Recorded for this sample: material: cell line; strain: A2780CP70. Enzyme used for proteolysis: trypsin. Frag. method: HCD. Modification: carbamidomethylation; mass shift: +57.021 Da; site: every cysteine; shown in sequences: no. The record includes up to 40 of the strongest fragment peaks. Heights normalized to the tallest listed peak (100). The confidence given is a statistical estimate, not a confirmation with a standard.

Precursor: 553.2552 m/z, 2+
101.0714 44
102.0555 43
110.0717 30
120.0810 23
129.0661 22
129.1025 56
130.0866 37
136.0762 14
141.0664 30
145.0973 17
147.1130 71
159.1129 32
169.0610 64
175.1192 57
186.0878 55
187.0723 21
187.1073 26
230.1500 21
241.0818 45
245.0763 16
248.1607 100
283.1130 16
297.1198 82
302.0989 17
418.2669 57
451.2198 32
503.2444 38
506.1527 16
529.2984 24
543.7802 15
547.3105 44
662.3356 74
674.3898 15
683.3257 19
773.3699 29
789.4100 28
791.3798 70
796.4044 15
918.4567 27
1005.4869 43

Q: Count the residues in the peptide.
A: Number of residues: 10.

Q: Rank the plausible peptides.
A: EGQEDQ[+0.9840]GLTK [firm]

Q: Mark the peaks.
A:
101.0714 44 immonium Q
102.0555 43 a1
110.0717 30 n/a
120.0810 23 n/a
129.0661 22 n/a
129.1025 56 y1-H2O
130.0866 37 y1-NH3
136.0762 14 n/a
141.0664 30 n/a
145.0973 17 n/a
147.1130 71 y1
159.1129 32 n/a
169.0610 64 b2-H2O
175.1192 57 n/a
186.0878 55 internal GQ
187.0723 21 b2
187.1073 26 n/a
230.1500 21 y2-H2O
241.0818 45 n/a
245.0763 16 internal ED
248.1607 100 y2
283.1130 16 n/a
297.1198 82 b3-H2O
302.0989 17 internal DQ[+0.9840]G
418.2669 57 y4
451.2198 32 y8-H2O 2+
503.2444 38 n/a
506.1527 16 n/a
529.2984 24 y5-H2O
543.7802 15 n/a
547.3105 44 y5
662.3356 74 y6
674.3898 15 n/a
683.3257 19 n/a
773.3699 29 y7-H2O
789.4100 28 n/a
791.3798 70 y7
796.4044 15 n/a
918.4567 27 n/a
1005.4869 43 n/a

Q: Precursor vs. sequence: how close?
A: The calculated m/z is 553.2540, so the error is +2.1 ppm.